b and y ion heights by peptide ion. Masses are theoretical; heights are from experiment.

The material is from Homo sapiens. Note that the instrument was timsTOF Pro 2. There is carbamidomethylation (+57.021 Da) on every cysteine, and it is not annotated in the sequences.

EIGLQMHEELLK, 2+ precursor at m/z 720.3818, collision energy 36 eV
pk 243.134 2000 [b2], pk 260.197 5259 [y2], pk 300.155 10000 [b3], pk 413.239 6592 [b4], pk 502.324 6372 [y4],
pk 541.298 4075 [b5], pk 631.366 2815 [y5], pk 768.425 4963 [y6], pk 809.397 3259 [b7], pk 899.466 2815 [y7],
pk 938.440 741 [b8], pk 1027.524 3853 [y8], pk 1067.483 3259 [b9], pk 1140.608 4741 [y9], pk 1180.567 2964 [b10],
pk 1197.630 3630 [y10], pk 1293.651 4814 [b11], pk 1310.714 4148 [y11]

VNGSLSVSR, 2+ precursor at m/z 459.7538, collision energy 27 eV
pk 214.119 3179 [b2], pk 262.151 2720 [y2], pk 358.172 1506 [b4], pk 361.219 1925 [y3], pk 448.251 10000 [y4],
pk 561.336 5229 [y5], pk 648.367 1758 [y6], pk 657.357 1715 [b7], pk 705.389 8662 [y7], pk 819.432 7617 [y8]

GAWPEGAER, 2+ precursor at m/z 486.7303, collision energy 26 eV
pk 315.145 795 [b3], pk 375.199 237 [y3], pk 432.220 1270 [y4], pk 561.263 1168 [y5], pk 658.315 10000 [y6],
pk 844.395 516 [y7]

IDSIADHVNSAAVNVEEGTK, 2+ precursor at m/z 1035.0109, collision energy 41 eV
pk 851.426 7827 [b8], pk 946.484 3188 [y9], pk 965.469 7969 [b9], pk 1052.501 10000 [b10], pk 1218.596 2029 [y12]

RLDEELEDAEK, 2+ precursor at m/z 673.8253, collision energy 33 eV
pk 276.155 1746 [y2], pk 347.193 5396 [y3], pk 385.219 6348 [b3], pk 462.219 6904 [y4], pk 514.262 4207 [b4],
pk 591.262 3254 [y5], pk 643.305 5952 [b5], pk 704.346 2063 [y6], pk 756.389 2460 [b6], pk 885.431 6030 [b7],
pk 962.431 793 [y8], pk 1000.458 10000 [b8], pk 1071.495 4048 [b9], pk 1190.542 3730 [y10], pk 1200.538 3491 [b10]

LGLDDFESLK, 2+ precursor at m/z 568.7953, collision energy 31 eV
pk 260.197 2397 [y2], pk 284.197 2083 [b3], pk 347.229 1798 [y3], pk 399.224 1735 [b4], pk 476.271 2871 [y4],
pk 514.251 3596 [b5], pk 623.340 2145 [y5], pk 738.367 6118 [y6], pk 790.362 1862 [b7], pk 853.394 10000 [y7],
pk 877.394 347 [b8], pk 966.478 5205 [y8], pk 990.478 1514 [b9], pk 1023.499 5679 [y9]

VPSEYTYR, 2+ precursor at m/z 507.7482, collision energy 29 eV
pk 338.182 662 [y2], pk 413.203 280 [b4], pk 439.230 688 [y3], pk 576.266 714 [b5], pk 602.293 1643 [y4],
pk 731.336 4395 [y5], pk 818.368 10000 [y6], pk 840.377 127 [b7], pk 915.421 2676 [y7]

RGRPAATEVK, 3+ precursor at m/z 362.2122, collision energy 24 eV
pk 214.130 928 [b2], pk 246.181 1392 [y2], pk 305.183 2754 [b6++], pk 355.706 3188 [b7++], pk 370.231 1305 [b3],
pk 420.228 10000 [b8++], pk 467.284 1768 [b4], pk 469.762 3303 [b9++], pk 476.271 319 [y4], pk 538.321 1130 [b5],
pk 547.309 2522 [y5], pk 609.358 1740 [b6], pk 618.346 782 [y6], pk 710.406 1768 [b7], pk 715.398 928 [y7],
pk 839.448 2812 [b8]

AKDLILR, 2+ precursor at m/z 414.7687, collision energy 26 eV
pk 288.203 2529 [y2], pk 315.166 2607 [b3], pk 401.287 3540 [y3], pk 428.250 1868 [b4], pk 514.371 4319 [y4],
pk 629.398 10000 [y5], pk 654.419 1790 [b6], pk 757.493 934 [y6]

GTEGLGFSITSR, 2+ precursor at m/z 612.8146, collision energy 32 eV
pk 363.199 4390 [y3], pk 515.246 3984 [b6], pk 563.315 6665 [y5], pk 710.383 5366 [y6], pk 767.405 10000 [y7],
pk 880.489 2439 [y8], pk 937.510 5366 [y9], pk 1066.553 2114 [y10]

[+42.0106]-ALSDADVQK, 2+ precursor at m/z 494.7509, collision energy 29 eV
pk 227.139 803 [b2], pk 275.171 1012 [y2], pk 314.171 1727 [b3], pk 374.240 2688 [y3], pk 489.267 2042 [y4],
pk 560.304 2898 [y5], pk 615.262 663 [b6], pk 675.331 5430 [y6], pk 762.363 10000 [y7], pk 875.447 1727 [y8]